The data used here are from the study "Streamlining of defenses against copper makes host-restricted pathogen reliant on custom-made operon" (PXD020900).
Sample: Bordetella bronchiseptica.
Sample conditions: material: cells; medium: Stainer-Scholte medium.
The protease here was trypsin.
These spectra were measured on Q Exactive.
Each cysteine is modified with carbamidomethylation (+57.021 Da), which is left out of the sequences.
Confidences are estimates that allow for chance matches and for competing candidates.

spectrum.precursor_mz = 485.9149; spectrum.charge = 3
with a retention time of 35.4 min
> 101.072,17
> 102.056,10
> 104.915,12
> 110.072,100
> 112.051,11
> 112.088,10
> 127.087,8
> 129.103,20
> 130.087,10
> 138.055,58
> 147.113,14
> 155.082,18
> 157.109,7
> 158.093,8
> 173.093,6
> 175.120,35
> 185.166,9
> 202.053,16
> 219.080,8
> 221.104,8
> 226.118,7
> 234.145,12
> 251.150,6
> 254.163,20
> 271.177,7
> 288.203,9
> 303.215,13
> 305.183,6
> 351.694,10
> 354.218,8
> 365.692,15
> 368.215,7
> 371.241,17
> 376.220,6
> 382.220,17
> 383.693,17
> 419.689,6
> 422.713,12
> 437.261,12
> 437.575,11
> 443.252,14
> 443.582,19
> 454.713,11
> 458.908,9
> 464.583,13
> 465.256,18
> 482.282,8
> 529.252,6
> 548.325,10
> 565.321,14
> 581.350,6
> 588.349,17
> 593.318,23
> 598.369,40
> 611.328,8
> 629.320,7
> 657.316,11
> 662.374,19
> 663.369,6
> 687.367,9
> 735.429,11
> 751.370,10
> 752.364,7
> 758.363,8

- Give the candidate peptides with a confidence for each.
  1. RPQM(ox)QHNLM(ox)LR - near certain

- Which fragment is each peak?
  175.120: y1
288.203: y2
548.325: y4
662.374: y5
254.163: b2
382.220: b3
529.252: b4
657.316: b5
454.713: b7^2+
157.109: y1-H2O
158.093: y1-NH3
271.177: y2-NH3
371.241: y3-CH4SO
598.369: y5-CH4SO
735.429: y6-CH4SO
465.256: b4-CH4SO
593.318: b5-CH4SO
629.320: a5
464.583: prec-CH4SO^3+
101.072: immonium Q
110.072: immonium H
112.088: immonium R-NH3